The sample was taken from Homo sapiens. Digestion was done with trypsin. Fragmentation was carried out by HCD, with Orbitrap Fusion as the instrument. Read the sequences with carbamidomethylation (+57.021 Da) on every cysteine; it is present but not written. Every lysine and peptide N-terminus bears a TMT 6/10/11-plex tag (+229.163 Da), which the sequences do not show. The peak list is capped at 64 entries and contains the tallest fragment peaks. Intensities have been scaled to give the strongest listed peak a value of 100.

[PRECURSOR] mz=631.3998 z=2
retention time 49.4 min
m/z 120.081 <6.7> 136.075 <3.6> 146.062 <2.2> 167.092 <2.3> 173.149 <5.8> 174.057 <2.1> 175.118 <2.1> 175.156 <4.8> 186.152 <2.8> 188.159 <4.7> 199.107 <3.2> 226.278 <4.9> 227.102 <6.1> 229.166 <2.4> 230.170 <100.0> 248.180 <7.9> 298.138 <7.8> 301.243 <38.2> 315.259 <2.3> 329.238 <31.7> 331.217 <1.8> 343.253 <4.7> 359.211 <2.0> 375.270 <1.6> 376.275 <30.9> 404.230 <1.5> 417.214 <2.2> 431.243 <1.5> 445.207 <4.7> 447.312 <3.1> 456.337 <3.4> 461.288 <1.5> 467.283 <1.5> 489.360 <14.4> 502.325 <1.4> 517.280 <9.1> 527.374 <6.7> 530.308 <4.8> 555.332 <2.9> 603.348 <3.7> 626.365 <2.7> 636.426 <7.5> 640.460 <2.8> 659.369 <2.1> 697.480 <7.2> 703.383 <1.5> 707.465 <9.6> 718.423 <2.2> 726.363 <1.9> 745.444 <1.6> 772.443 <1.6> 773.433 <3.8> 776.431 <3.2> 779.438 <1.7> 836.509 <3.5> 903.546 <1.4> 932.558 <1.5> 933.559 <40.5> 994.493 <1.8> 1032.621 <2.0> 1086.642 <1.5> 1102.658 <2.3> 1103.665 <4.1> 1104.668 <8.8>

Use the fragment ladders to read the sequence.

The precursor is at m/z 631.3998, its charge is 2+, and its neutral mass is 1260.785 Da.

The y ions, taken from the C-terminus, build up from water plus a proton (19.018):
y1 376.275: +357.257 = K(+229.16)
y2 489.360: +113.085 = L/I
y3 636.426: +147.066 = F
y4 707.465: +71.039 = A
y5 836.509: +129.044 = E
y6 933.559: +97.050 = P
Interval from the last y ion to the full peptide (MH+): 328.23 = V with the terminal +229.16

b-ion ladder, read starting at the N-terminus, from a single proton (1.007):
b1 329.238: +328.231 = V with the terminal +229.16
b3 555.332: +226.094 = a gap that may be E + P (this step gives no order)
b4 626.365: +71.033 = A
b5 773.433: +147.068 = F
Taking water and the last b ion from MH+ leaves 470.35 = a gap that may be K(+229.16) + L/I (this step gives no order)

Match: VPEAFLK, calculated mass 1260.785 Da. Telling L from I takes more than these masses.

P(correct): 0.99
Peak annotations:
imm F 120.081
internal PE-CO 199.107
internal PE 227.102
cleaved tag 230.170
internal PEA 298.138
a1 301.243
b1 329.238
y1 376.275
internal PEAF 445.207
y6 2+ 467.283
y2 489.360
b3 555.332
b4 626.365
y3 636.426
y4 707.465
a5 745.444
b5 773.433
y5 836.509
y6 933.559